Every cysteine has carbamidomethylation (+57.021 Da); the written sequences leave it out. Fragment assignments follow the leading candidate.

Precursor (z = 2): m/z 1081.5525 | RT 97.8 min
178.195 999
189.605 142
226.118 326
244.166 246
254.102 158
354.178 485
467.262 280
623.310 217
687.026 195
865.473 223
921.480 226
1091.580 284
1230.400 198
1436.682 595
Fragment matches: 623.310 [b(6)+], 921.480 [b(9)+ +NAI], 1091.580 [b(11)+ +AV], 1436.682 [b(14)+ +CGQ], 354.178 [internal QPQ], 467.262 [internal PQQL]
Possible identities: {"GVDHLTNAIAVCGQPQQLLQ": "uncertain, 60%"}

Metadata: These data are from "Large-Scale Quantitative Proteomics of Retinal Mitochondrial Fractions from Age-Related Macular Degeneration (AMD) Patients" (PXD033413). The sample material stems from Homo sapiens. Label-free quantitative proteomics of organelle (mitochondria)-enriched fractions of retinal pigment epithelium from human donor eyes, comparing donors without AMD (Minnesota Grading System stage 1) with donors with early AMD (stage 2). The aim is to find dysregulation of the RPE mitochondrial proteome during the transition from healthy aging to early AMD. Recorded for this sample: material: retinal pigment epithelium, organelle-enriched fraction; clinical group: no AMD (Minnesota Grading System stage 1). Enzyme used for proteolysis: trypsin. Analysis was carried out on Orbitrap Fusion Lumos.